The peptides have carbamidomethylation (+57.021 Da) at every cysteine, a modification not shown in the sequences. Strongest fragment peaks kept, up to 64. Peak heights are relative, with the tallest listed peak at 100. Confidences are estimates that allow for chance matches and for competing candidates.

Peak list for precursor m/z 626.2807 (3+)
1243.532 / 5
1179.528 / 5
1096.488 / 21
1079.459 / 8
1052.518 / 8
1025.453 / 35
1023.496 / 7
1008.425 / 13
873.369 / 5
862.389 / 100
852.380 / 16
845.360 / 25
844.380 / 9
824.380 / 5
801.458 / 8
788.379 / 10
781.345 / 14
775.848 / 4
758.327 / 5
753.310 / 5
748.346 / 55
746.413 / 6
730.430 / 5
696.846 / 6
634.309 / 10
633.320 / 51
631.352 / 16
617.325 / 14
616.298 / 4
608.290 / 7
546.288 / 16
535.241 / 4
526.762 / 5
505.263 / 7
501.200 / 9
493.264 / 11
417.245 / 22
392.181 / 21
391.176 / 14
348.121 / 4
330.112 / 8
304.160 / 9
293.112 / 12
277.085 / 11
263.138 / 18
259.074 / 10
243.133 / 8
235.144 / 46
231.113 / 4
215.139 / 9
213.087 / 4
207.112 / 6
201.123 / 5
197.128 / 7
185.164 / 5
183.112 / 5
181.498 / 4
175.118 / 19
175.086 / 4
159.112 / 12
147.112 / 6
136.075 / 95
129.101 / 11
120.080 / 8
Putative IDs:
1. VYEIEM[Oxidation]AYNDSELER (prob. 0.99)
Mods: oxidation on M6; Molecular formula: C80H121N19O31S; Calculated mass: 1875.8197 Da; Error: +0.3 ppm; Intensity explained: 77%; Cleavages seen: 13 of 14; Protein: Protein chup1 (KIW84_022918, A0A9D4YBM3); Position in protein: 118-132; Neutral mass: 1875.820 Da
Labelled peaks:
136.08 Y immonium
175.12 y1
215.14 int(EI-28)
235.14 a2
243.13 int(EI)
259.07 int(EM[Oxidation]-18)
263.14 b2
277.09 int(EM[Oxidation])
293.11 int(YE)
304.16 y2
330.11 int(EM[Oxidation]A-18)
348.12 int(EM[Oxidation]A)
392.18 b3
417.25 y3
505.26 b4
535.24 int(YEIE)
546.29 y4
616.30 b5-18
633.32 y5
634.31 b5
748.35 y6
781.35 b6
788.38 b7-64
824.38 a7
844.38 y7-18
845.36 y7-17
852.38 b7
862.39 y7
1008.43 y8-17
1025.45 y8
1079.46 y9-17
1096.49 y9
1179.53 y10-64
1243.53 y10

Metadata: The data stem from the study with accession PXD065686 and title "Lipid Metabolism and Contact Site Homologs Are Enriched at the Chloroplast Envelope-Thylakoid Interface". Derived from Lathyrus oleraceus. Conditions of this sample: material: chloroplast membrane fraction; extract: sucrose gradient membrane fraction, in-gel tryptic digest. Proteins were subjected to digestion with trypsin. Acquired on Orbitrap Eclipse.